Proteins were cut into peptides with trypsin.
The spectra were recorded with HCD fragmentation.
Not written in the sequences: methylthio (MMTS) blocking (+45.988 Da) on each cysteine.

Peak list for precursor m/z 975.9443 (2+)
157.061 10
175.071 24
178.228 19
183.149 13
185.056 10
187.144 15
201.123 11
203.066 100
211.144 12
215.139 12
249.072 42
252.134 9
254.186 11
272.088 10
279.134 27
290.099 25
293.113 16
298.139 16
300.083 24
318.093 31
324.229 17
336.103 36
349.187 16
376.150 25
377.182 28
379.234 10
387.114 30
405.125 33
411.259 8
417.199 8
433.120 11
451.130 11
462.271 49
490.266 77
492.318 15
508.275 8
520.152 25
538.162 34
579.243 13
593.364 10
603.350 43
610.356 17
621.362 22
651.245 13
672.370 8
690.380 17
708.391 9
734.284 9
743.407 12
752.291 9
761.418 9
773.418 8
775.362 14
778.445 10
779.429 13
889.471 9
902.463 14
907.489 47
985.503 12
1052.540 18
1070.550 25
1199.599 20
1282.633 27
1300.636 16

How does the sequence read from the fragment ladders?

The precursor ion (m/z 975.9443, charge 2+) has a neutral mass of 1949.874 Da.

y series (read from the C-terminus; start 19.018, water plus a proton):
y2 249.072: +230.054 = a mass that would fit D + D
y3 336.103: +87.031 = S
y4 451.130: +115.027 = D
y5 538.162: +87.032 = S
y6 651.245: +113.083 = L/I
y7 752.291: +101.046 = T
End of the y ladder to MH+: 1198.59 = an open gap

The b-ion series, read from the N-terminus, with a start of 1.007 (one proton):
b 298.139: +297.132 = an open gap
b 508.275: +210.136 = a gap, perhaps L/I + P
b 621.362: +113.087 = L/I
b 708.391: +87.029 = S
b 779.429: +71.038 = A
b 907.489: +128.060 = Q
b 1070.550: +163.061 = Y
b 1199.599: +129.049 = E
b 1300.636: +101.037 = T

Partial sequence: <297.132><210.136>LSAQYETLSDS<230.054>. Mass does not tell L from I, so L stands for either.

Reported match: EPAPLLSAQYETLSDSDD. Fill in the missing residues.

- EPA: calculated 297.132, observed 297.132
- PL: calculated 210.137, observed 210.136
- DD: calculated 230.054, observed 230.054
Peptide mass: 1949.874 Da (calculated).

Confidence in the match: 99%
Marked peaks:
- y2, 249.072
- y3, 336.103
- y4, 451.130
- y5, 538.162
- y6, 651.245
- y7, 752.291
- b3, 298.139
- b5, 508.275
- b6, 621.362
- b7, 708.391
- b8, 779.429
- b9, 907.489
- b10, 1070.550
- b11, 1199.599
- b12, 1300.636
- y3-H2O, 318.093
- y4-H2O, 433.120
- y5-H2O, 520.152
- y7-H2O, 734.284
- b4-H2O, 377.182
- b5-H2O, 490.266
- b6-H2O, 603.350
- b7-H2O, 690.380
- b8-H2O, 761.418
- b9-H2O, 889.471
- b10-H2O, 1052.540
- b12-H2O, 1282.633
- a6, 593.364
- internal SD-CO, 175.071
- internal PL-CO, 183.149
- internal SD-H2O, 185.056
- internal TL-CO, 187.144
- internal LS, 201.123
- internal SD, 203.066
- internal PL, 211.144
- internal TL, 215.139
- internal SDS-H2O, 272.088
- internal SDS, 290.099
- internal YE, 293.113
- internal PLL, 324.229
- internal PAPL, 379.234
- internal SDSD, 405.125
- internal PLLS, 411.259
- internal TLSD, 417.199
- internal PAPLL, 492.318
- internal PLLSAQ, 610.356